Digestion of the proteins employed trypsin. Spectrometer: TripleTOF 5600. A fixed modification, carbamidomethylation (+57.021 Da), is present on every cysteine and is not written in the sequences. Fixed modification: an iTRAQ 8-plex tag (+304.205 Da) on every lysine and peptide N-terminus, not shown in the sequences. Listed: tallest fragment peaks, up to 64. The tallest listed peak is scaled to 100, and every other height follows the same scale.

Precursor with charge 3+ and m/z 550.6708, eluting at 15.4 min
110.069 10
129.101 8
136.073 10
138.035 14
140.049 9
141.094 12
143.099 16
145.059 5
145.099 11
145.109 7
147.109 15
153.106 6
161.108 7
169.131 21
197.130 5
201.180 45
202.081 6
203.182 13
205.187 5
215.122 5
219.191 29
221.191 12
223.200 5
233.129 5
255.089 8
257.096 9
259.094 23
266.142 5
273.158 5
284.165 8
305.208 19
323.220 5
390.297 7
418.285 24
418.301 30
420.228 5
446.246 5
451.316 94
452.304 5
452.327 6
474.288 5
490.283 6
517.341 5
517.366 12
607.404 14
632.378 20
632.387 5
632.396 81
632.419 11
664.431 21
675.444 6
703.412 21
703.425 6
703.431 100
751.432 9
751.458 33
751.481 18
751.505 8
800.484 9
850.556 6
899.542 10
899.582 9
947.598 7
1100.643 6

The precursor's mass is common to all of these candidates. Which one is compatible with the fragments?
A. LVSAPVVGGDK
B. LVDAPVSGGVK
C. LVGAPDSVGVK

LVDAPVSGGVK, choice B. Totals of matched b and y ions: 4 for A, 13 for B and 5 for C.

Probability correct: 99%
What each peak is:
* 703.43 = b(4)
* 451.32 = y(1)
* 632.40 = b(3)
* 751.46 = y(5)
* 418.30 = b(1)
* 664.43 = y(4)
* 607.40 = y(3)
* 517.37 = b(2)
* 899.54 = b(6)
* 800.48 = b(5)
* 947.60 = y(7)
* 390.30 = a(1)
* 202.08 = internal SGG
* 1100.64 = b(9)
* 197.13 = internal PV
* 474.29 = y(7)^2+